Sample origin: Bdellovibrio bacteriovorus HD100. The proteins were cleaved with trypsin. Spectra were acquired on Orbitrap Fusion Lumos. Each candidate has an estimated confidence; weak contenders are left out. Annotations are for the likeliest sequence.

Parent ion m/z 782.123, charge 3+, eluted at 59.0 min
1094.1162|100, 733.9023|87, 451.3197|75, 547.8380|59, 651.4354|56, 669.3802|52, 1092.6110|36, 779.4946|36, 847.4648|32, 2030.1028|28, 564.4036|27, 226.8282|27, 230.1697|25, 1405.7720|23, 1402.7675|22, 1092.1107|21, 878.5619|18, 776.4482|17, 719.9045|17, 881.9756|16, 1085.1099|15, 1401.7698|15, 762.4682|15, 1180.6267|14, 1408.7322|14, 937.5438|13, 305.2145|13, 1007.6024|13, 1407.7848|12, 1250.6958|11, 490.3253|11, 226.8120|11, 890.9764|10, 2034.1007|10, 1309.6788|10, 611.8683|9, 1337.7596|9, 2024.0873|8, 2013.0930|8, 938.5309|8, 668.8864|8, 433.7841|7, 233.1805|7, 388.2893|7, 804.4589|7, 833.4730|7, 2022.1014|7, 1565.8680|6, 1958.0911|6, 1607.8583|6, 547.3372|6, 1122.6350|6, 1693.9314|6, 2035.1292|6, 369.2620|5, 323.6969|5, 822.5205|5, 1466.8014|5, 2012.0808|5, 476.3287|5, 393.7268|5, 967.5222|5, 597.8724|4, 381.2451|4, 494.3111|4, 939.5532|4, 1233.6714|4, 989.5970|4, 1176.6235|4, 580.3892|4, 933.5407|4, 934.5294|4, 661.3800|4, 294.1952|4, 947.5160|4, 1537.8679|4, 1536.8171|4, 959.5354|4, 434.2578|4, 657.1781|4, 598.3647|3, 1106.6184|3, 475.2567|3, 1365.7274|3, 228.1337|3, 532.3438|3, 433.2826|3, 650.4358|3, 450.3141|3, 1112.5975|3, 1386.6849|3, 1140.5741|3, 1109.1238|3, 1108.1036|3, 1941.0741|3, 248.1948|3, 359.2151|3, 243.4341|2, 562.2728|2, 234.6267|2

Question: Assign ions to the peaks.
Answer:
- y1 +K[+304.2071], 451.3197
- y2 +L, 564.4036
- y3 +S, 651.4354
- y4 +Q, 779.4946
- y5 +V, 878.5619
- y6 +E, 1007.6024
- y7 +D, 1122.6350
- y8 +Q, 1250.6958
- y9 +D, 1365.7274
- y11 +EL, 1607.8583
- b1(2+) +[+304.2071]-K[+304.2071], 369.2620
- b2(2+) +E, 433.7841
- b3(2+) +L, 490.3253
- b4(2+) +D, 547.8380
- b5(2+) +Q, 611.8683
- b6 +D, 1337.7596
- b6(2+), 669.3802
- b7 +E, 1466.8014
- b7(2+), 733.9023
- b8 +V, 1565.8680
- b9 +Q, 1693.9314
- b9(2+), 847.4648
- b10(2+) +S, 890.9764
- b11(2+) +L, 947.5160
- y4-NH3, 762.4682
- y4-H2O(2+), 381.2451
- y6-H2O, 989.5970
- y8-NH3, 1233.6714
- b10-H2O(2+), 881.9756
- a8, 1537.8679
- p-NH3(3+), 776.4482
- int VQ, 228.1337
- cleaved tag, 305.2145

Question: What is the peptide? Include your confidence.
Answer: [+304.2071]-K[+304.2071]ELDQDEVQSLK[+304.2071] (firm)

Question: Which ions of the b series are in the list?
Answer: b1, b2, b3, b4, b5, b6, b7, b8, b9, b10 and b11.